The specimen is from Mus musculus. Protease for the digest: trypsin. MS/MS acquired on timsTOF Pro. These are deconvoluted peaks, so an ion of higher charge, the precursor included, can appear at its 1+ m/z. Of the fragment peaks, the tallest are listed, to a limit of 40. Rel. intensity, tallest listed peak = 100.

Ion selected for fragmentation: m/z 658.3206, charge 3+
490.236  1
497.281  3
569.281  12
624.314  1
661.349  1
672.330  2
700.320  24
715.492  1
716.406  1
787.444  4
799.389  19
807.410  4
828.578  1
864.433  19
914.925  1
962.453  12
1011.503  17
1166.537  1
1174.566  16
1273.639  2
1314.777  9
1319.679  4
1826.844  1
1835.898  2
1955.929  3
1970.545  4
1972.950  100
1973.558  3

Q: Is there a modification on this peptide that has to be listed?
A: No modification to report.

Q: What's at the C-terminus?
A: Lysine, K.

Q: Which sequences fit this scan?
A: HGIFNMVYFGFYHNVK
Confidence in the match: 99%

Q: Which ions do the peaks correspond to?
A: 1972.950 (precursor), 700.320 (b6), 864.433 (y7), 799.389 (b7), 1011.503 (y8), 1174.566 (y9), 569.281 (b5), 962.453 (b8), 807.410 (y6), 497.281 (y4), 1835.898 (y15), 1273.639 (y10), 672.330 (a6), 1166.537 (b10), 1826.844 (b15)